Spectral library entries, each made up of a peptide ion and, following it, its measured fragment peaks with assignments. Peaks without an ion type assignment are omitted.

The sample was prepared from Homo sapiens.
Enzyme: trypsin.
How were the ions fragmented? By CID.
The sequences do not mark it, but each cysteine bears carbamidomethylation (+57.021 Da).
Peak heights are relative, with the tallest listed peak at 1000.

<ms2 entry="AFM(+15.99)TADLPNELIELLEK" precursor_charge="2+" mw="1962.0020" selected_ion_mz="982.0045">
<mz_array>120.083 276.151 366.153 389.235 435.154 467.196 502.314 520.225 538.235 631.376 653.263 738.355 744.445 766.346 969.569 1179.673 1197.660 1425.787</mz_array>
<intensity_array>186 173 323 263 201 210 74 375 289 264 649 138 86 750 48 59 1000 114</intensity_array>
<annotation>"imm(F)" "y2" "b3" "y3" "internal M(+15.99)TAD" "b4" "y4" "b5-H2O" "b5" "y5" "b6" "a7" "y6" "b7" "y8-NH3" "y10-H2O" "y10" "y12"</annotation>
</ms2>
P(correct): 0.99